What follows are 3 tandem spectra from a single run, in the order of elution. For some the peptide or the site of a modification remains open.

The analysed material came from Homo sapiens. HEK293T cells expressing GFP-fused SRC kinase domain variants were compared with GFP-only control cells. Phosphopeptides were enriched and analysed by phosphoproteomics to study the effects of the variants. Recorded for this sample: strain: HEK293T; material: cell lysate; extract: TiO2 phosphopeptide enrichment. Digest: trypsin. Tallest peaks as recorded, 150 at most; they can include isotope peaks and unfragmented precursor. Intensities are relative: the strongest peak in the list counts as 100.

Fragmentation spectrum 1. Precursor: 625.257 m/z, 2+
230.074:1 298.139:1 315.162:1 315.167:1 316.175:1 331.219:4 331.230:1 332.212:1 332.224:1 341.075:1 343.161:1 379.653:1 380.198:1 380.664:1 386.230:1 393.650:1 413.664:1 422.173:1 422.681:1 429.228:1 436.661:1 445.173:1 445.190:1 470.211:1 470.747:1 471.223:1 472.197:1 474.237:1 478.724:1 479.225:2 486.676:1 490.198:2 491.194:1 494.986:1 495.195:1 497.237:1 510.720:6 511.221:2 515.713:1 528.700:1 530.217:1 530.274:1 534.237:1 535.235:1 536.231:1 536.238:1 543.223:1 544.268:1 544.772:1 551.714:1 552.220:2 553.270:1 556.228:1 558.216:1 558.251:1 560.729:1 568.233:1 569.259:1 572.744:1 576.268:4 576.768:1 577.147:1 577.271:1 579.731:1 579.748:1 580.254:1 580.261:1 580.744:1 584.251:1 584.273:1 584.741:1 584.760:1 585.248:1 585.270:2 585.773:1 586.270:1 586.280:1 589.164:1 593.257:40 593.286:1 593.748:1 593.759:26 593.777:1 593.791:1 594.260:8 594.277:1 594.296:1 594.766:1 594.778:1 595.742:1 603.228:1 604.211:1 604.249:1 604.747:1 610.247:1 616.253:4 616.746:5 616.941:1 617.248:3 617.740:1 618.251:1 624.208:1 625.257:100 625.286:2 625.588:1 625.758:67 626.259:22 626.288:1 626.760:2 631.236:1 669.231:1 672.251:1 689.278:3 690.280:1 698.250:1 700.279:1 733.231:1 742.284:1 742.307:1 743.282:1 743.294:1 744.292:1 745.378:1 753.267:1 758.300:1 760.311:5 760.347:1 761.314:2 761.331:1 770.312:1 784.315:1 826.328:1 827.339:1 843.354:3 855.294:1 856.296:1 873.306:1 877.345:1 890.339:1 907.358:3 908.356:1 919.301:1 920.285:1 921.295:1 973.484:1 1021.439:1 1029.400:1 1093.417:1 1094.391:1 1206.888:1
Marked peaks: 331.219 = y2, 689.278 = y4, 760.311 = y5, 380.664 = y5^2, 907.358 = y6, 510.720 = y7^2, 568.233 = y8^2, 230.074 = b3, 343.161 = b4, 490.198 = b5, 919.301 = b8, 429.228 = y3-NH3, 672.251 = y4-NH3, 742.307 = y5-H2O, 743.282 = y5-NH3, 843.354 = y6-CH4SO, 890.339 = y6-NH3, 445.173 = y6-H2O^2, 478.724 = y7-CH4SO^2, 536.231 = y8-CH4SO^2, 497.237 = b6-CH4SO, 543.223 = b6-H2O, 855.294 = b8-CH4SO, 315.167 = a4, 576.268 = prec-H3PO4^2, 593.257 = prec-CH4SO^2, 616.253 = prec-H2O^2, 616.746 = prec-NH3^2, 625.257 = prec^2, 332.224 = y2 M+1, 511.221 = y7^2 M+1, 576.768 = prec-H3PO4^2 M+1, 577.271 = prec-H3PO4^2 M+2, 593.759 = prec-CH4SO^2 M+1, 594.260 = prec-CH4SO^2 M+2, 594.766 = prec-CH4SO^2 M+3, 617.248 = prec-NH3^2 M+1, 625.758 = prec^2 M+1, 626.259 = prec^2 M+2, 626.760 = prec^2 M+3, 690.280 = y4 M+1, 761.314 = y5 M+1, 856.296 = b8-CH4SO M+1, 908.356 = y6 M+1
Best candidate: GGDLM(ox)AY(ph)DRR
Estimated confidence: 99%
Other candidates: none found

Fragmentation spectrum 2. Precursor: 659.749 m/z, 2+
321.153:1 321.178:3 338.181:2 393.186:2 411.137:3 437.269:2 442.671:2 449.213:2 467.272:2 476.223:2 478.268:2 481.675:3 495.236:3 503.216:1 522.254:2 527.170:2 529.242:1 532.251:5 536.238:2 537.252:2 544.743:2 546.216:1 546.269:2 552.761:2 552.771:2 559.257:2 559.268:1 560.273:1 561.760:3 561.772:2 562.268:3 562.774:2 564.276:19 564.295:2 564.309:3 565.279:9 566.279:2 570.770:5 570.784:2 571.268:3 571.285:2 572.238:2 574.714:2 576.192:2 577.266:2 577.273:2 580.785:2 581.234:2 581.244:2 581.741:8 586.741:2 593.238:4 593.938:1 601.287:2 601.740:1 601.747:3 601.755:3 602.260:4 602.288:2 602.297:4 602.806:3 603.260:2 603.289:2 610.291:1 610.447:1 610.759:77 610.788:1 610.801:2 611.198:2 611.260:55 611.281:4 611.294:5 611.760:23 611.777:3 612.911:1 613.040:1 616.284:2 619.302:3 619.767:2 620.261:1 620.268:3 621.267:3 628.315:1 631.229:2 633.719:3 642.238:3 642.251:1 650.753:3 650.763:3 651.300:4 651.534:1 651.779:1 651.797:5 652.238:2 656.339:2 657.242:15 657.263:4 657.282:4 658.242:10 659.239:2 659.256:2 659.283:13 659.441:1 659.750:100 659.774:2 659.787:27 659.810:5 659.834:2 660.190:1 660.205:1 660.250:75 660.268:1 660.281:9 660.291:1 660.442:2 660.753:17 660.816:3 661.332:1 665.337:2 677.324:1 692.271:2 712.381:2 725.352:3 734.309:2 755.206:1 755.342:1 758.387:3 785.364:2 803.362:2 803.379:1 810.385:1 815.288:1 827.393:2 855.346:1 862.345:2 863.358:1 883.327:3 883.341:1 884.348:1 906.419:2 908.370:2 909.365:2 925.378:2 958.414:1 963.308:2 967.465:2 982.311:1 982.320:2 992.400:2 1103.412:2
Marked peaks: 338.181 = y2, 564.276 = y4, 908.370 = y6, 411.137 = b3, 755.206 = b5, 321.153 = y2-NH3, 449.213 = y3-H2O, 546.269 = y4-H2O, 810.385 = y6-H3PO4, 476.223 = b4-H3PO4, 657.242 = b5-H3PO4, 883.327 = b7-H3PO4, 963.308 = b7-H2O, 610.759 = prec-H3PO4^2, 650.753 = prec-H2O^2, 659.750 = prec^2, 565.279 = y4 M+1, 566.279 = y4 M+2, 658.242 = b5-H3PO4 M+1
Best candidate: SRS(ph)YT(ph)PEYR
Estimated confidence: 45%
Other candidates: S(ph)RSYT(ph)PEYR (40%); SRSY(ph)T(ph)PEYR (10%)
Localization is not certain.

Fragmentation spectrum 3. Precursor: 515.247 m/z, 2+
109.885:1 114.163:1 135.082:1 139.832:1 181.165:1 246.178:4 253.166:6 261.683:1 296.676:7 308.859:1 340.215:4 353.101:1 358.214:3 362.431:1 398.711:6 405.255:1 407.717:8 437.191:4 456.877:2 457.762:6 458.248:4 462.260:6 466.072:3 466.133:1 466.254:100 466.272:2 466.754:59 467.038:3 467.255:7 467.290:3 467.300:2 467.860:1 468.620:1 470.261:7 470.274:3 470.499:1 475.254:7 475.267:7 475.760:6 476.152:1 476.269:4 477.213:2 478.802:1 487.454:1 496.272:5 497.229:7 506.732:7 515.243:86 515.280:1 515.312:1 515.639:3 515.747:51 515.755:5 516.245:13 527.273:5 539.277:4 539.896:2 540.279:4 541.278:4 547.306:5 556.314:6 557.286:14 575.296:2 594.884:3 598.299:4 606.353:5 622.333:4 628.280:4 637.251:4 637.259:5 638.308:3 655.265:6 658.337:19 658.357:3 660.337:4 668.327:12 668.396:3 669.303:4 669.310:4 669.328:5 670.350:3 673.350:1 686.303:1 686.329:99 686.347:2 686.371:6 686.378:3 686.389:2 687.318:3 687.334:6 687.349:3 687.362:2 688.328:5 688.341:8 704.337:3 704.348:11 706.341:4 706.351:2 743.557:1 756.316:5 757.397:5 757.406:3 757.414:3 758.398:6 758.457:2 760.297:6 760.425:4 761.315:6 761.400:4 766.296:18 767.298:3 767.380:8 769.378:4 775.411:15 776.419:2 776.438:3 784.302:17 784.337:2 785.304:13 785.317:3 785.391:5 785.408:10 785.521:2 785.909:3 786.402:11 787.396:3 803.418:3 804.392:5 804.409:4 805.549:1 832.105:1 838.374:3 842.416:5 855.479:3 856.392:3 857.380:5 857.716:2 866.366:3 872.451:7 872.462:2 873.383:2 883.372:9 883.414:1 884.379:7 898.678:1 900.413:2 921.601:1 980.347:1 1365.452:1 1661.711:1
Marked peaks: 246.178 = y2, 462.260 = y4, 760.297 = y6, 873.383 = y7, 437.191 = b3, 655.265 = b5, 784.302 = b6, 883.372 = b7, 575.296 = y5-H2O, 775.411 = y7-H3PO4, 253.166 = b2-NH3, 470.261 = b4-H3PO4, 557.286 = b5-H3PO4, 637.251 = b5-H2O, 686.329 = b6-H3PO4, 766.296 = b6-H2O, 785.391 = b7-H3PO4, 866.366 = b7-NH3, 756.316 = a6, 466.254 = prec-H3PO4^2, 506.732 = prec-NH3^2, 515.243 = prec^2, 466.754 = prec-H3PO4^2 M+1, 467.255 = prec-H3PO4^2 M+2, 767.298 = b6-H2O M+1, 776.419 = y7-H3PO4 M+1, 785.304 = b6 M+1, 884.379 = b7 M+1
Best candidate: RLS(ph)MSEVK
Estimated confidence: 98%
Other candidates: none found